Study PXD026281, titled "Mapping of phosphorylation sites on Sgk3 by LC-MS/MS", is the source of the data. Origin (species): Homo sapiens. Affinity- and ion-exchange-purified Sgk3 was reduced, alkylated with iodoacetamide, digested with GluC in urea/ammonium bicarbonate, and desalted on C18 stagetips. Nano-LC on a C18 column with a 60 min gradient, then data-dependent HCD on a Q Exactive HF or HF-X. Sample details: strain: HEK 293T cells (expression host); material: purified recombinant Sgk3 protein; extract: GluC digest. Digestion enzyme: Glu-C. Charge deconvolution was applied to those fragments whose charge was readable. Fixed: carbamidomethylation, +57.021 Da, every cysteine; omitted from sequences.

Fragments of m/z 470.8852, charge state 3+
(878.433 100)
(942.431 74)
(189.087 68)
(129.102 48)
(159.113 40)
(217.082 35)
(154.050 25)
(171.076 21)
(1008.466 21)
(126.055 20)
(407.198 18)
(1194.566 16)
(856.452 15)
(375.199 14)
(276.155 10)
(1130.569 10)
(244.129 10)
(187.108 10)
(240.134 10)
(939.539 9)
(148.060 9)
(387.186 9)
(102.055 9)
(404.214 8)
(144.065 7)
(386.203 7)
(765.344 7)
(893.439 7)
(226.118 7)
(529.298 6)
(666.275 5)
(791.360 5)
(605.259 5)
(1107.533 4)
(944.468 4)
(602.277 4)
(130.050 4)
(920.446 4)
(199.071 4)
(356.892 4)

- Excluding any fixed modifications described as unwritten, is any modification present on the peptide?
  Yes, list oxidation on M8.

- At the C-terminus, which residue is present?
  Glutamate (E).

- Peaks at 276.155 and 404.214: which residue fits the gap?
  Subtraction gives 128.059, which matches the residue mass of glutamine (Q) (128.059).

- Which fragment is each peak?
  - E immonium, 102.055
- y1-H2O, 130.050
- y1, 148.060
- a2, 189.087
- b2-H2O, 199.071
- b2, 217.082
- y2, 276.155
- y3-H2O, 386.203
- y3-NH3, 387.186
- y3, 404.214
- y5-CH4SO, 602.277
- y5, 666.275
- y6, 765.344
- y7, 893.439
- y8-CH4SO, 944.468
- y8, 1008.466
- y9, 1107.533
- y10-CH4SO, 1130.569
- y10, 1194.566

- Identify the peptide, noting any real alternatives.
  1. SESVDKVM[Oxidation]DQKE (confidence 99%)

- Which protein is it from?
  Heterogeneous nuclear ribonucleoprotein D0 (HNRNPD, Q14103), residues 148 to 159.

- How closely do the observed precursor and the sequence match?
  m/z calculated: 470.8854. Resulting error: -0.5 ppm.

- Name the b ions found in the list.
  b2.

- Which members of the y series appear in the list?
  y1, y2, y3, y5, y6, y7, y8, y9 and y10.